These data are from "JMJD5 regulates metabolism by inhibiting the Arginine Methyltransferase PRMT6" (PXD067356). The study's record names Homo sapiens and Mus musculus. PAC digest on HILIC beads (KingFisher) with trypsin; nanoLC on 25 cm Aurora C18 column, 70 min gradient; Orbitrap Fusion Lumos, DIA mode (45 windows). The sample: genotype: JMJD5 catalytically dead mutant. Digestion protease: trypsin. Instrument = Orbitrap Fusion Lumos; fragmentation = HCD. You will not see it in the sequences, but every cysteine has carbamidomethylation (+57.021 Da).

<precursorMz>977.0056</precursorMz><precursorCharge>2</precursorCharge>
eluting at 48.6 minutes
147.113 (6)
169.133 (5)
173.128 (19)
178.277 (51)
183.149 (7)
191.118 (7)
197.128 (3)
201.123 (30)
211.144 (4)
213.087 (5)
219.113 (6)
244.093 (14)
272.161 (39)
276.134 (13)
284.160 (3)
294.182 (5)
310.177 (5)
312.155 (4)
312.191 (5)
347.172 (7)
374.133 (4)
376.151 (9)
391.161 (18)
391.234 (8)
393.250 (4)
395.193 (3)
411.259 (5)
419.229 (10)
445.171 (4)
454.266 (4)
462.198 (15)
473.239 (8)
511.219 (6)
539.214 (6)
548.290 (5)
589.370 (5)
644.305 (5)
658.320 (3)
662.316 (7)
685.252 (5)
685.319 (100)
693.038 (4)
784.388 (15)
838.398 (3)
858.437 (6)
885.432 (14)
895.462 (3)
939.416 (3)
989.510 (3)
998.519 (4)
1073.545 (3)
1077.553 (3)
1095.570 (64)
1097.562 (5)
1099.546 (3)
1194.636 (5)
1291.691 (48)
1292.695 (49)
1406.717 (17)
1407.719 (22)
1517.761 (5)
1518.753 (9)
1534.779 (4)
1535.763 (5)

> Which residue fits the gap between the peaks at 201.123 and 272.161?
The residue mass of alanine (A) is 71.037, which matches the gap of 71.038.

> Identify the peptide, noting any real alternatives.
SLAFQDPVPLTVPDYYK
Confidence: 0.99
Other candidates: none

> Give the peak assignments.
mz,ion
147.113,y1 +K
310.177,y2 +Y
473.239,y3 +Y
685.319,y5 +PD
784.388,y6 +V
885.432,y7 +T
998.519,y8 +L
1095.570,y9 +P
548.290,y9++
1194.636,y10 +V
1291.691,y11 +P
1406.717,y12 +D
1534.779,y13 +Q
201.123,b2 +SL
272.161,b3 +A
419.229,b4 +F
662.316,b6 +QD
858.437,b8 +PV
1077.553,y9-H2O
1517.761,y13-NH3
644.305,b6-H2O
173.128,a2
391.234,a4
169.133,internal PV-CO
183.149,internal PL-CO
191.118,internal AF-CO
197.128,internal PV
211.144,internal PL
213.087,internal DP
219.113,internal AF
244.093,internal QD
276.134,internal FQ
294.182,internal PVP
312.155,internal DPV
312.191,internal PLT
347.172,internal AFQ
376.151,internal PDY
391.161,internal FQD
411.259,internal VPLT
462.198,internal AFQD
539.214,internal PDYY
1292.695,y11 13C
1407.719,y12 13C

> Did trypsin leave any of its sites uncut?
Zero.

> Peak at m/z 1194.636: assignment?
The identity of the m/z 1194.636 peak is y10: the last 10 residues (VPLTVPDYYK), charge 1+.

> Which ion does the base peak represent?
For m/z 685.319, the assignment is y5: the last 5 residues (PDYYK), charge 1+.